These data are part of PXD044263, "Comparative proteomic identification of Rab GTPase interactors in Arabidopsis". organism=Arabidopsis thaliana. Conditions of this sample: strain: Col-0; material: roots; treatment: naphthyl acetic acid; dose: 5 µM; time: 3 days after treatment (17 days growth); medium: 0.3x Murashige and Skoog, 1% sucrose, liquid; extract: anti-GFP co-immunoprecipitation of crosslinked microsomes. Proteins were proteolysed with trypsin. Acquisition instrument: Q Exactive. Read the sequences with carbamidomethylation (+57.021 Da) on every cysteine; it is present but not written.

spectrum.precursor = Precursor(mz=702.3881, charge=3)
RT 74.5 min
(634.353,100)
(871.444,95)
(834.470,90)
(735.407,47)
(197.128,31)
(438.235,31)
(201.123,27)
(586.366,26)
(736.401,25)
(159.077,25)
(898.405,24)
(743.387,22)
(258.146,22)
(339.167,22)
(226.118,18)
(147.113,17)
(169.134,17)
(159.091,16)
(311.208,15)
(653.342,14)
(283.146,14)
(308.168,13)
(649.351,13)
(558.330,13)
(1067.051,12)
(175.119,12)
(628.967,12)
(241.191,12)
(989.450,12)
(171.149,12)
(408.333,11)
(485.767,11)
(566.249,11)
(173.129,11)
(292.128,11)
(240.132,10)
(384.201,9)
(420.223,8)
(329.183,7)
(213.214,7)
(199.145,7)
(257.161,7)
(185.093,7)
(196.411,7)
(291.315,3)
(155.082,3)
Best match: SAVEKVEGAVTTVVTPVYQK, probability 0.99
PTMs: none
Molecular formula: C94H157N23O31
Calculated monoisotopic mass: 2104.1416 Da
Share of listed intensity explained: 67%
Precursor neutral mass: 2104.142 Da
Residues whose order the peaks leave open: S1-A2, E4-E7, G8-A9, T11-V13, P16-V17, Y18-Q19
What each peak is: {"147.113": "y(1)", "159.077": "b(2)", "169.134": "internal PV-CO", "171.149": "internal VV-CO", "173.129": "internal VT-CO", "197.128": "internal PV", "199.145": "internal VV", "201.123": "internal VT", "240.132": "b(3)-H2O", "257.161": "y(2)-H2O", "258.146": "b(3)", "292.128": "internal YQ", "329.183": "internal GAVT", "420.223": "y(3)-H2O", "438.235": "y(3)", "485.767": "b(10)++", "634.353": "y(5)", "735.407": "y(6)", "736.401": "b(15)++", "743.387": "b(7)", "834.470": "y(7)", "871.444": "b(9)"}